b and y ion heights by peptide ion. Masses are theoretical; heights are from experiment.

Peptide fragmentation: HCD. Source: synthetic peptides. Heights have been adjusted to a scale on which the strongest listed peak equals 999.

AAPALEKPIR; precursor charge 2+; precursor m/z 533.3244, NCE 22
143.081 18 "b2+"
175.119 8 "y1+"
240.134 10 "b3+"
311.171 15 "b4+"
378.242 6 "y6++"
385.256 19 "y3+"
413.761 4 "y7++"
424.255 18 "b5+"
462.287 999 "y8++"
497.806 35 "y9++"
513.351 28 "y4+"
553.298 18 "b6+"
642.393 29 "y5+"
681.393 3 "b7+"
755.477 18 "y6+"
826.515 10 "y7+"
891.530 4 "b9+"
923.567 23 "y8+"

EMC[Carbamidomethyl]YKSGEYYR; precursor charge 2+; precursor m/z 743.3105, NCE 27
175.119 156 "y1+"
421.121 310 "b3+"
501.246 136 "y3+"
613.269 831 "y9++"
678.789 210 "y10++"
687.310 301 "y5+"
774.342 999 "y6+"
799.311 125 "b6+"
902.437 480 "y7+"
1065.500 343 "y8+"
1225.531 230 "y9+"

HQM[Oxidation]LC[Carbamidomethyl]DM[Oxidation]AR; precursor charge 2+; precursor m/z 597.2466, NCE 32
175.119 247 "y1+"
266.125 999 "b2+"
393.191 314 "y3+"
508.218 123 "y4+"
526.244 97 "b4+"
528.717 106 "y8++"
668.249 301 "y5+"
781.333 432 "y6+"
801.302 103 "b6+"
928.369 646 "y7+"
1056.427 135 "y8+"

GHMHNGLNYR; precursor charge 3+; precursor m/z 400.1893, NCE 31
175.119 471 "y1+"
195.088 438 "b2+"
232.097 75 "b4++"
289.119 276 "b5++"
317.629 345 "b6++"
326.128 152 "b3+"
338.182 263 "y2+"
437.220 86 "y7++"
452.225 999 "y3+"
463.187 237 "b4+"
565.309 207 "y4+"
622.331 296 "y5+"
634.251 141 "b6+"
736.374 220 "y6+"

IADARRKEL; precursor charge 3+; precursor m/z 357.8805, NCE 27
132.102 11 "y1+"
185.128 26 "b2+"
386.743 463 "y6++"
406.248 15 "b7++"
444.257 999 "y7++"
470.770 8 "b8++"
479.775 102 "y8++"

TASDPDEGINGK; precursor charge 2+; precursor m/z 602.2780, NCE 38
147.113 166 "y1+"
173.092 999 "b2+"
260.124 193 "b3+"
318.177 536 "y3+"
415.206 517 "y8++"
488.283 349 "y5+"
617.325 333 "y6+"
829.405 962 "y8+"
1031.464 248 "y10+"

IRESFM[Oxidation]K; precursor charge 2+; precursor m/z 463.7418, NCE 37
147.113 599 "y1+"
270.192 80 "b2+"
294.148 101 "y2+"
399.235 76 "b3+"
486.267 332 "b4+"
633.336 999 "b5+"
780.371 144 "b6+"

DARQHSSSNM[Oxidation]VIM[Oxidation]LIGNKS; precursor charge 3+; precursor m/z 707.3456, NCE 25
106.050 179 "y1+"
234.145 266 "y2+"
304.649 67 "b5++"
348.165 95 "b6++"
405.209 547 "y4+"
435.197 104 "b8++"
492.218 267 "b9++"
518.293 213 "y5+"
565.736 999 "b10++"
608.290 179 "b5+"
615.270 624 "b11++"
626.325 103 "y11++"
631.377 104 "y6+"
671.812 352 "b12++"
695.322 250 "b6+"
745.330 414 "b13++"
778.413 364 "y7+"
801.872 479 "b14++"
858.414 423 "b15++"
891.497 351 "y8+"
943.946 117 "b17++"
990.565 120 "y9+"